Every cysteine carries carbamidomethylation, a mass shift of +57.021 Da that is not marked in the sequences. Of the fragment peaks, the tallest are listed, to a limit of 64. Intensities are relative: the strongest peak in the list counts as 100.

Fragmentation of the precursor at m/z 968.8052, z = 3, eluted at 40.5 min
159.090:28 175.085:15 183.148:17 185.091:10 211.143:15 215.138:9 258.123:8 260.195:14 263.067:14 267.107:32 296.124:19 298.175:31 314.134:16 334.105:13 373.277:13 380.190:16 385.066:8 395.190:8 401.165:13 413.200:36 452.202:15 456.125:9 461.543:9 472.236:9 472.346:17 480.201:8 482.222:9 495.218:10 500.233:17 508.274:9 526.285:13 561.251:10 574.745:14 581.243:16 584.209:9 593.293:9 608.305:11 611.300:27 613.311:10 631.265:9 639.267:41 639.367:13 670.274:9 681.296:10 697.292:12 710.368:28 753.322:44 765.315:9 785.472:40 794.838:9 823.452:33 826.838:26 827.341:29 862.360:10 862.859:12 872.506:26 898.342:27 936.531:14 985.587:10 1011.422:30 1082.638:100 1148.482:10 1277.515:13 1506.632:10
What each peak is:
- y2, 260.195
- y3, 373.277
- y4, 472.346
- y7, 785.472
- y8, 872.506
- y9, 985.587
- y10, 1082.638
- b4, 452.202
- b5, 581.243
- b7, 898.342
- b8, 1011.422
- b9, 1148.482
- b9++, 574.745
- b10, 1277.515
- b10++, 639.267
- b12++, 753.322
- b13++, 826.838
- b14++, 862.360
- int PL-CO, 183.148
- int SP, 185.091
- int PL, 211.143
- int AW, 258.123
- int DM(ox), 263.067
- int HE, 267.107
- int PSE-H2O, 296.124
- int PLS, 298.175
- int PSE, 314.134
- int DM(ox)A, 334.105
- int IHE, 380.190
- int SPSE, 401.165
- int PSEV, 413.200
- int DIHE, 495.218
- int PSEVL, 526.285
- int HEW(ox)D, 584.209
- int PLSPSE, 611.300
- int PSEVLL, 639.367
- Imm-W, 159.090
- b13++ M+1, 827.341
- b14++ M+1, 862.859
Top candidate: GAWHEW(ox)DIHEIDM(ox)AVPLSPSEVLLK
Match confidence: 0.75
Other contenders: -
Neutral mass: 2903.394 Da

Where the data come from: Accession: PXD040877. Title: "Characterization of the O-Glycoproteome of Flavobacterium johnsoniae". The sample was sourced from Flavobacterium johnsoniae UW101. Conditions of this sample: strain: UW101; material: soluble fraction; extract: SDS-PAGE gel bands, trypsin digest. The proteins had been digested by trypsin. Mass spectrometer: Orbitrap Fusion Lumos.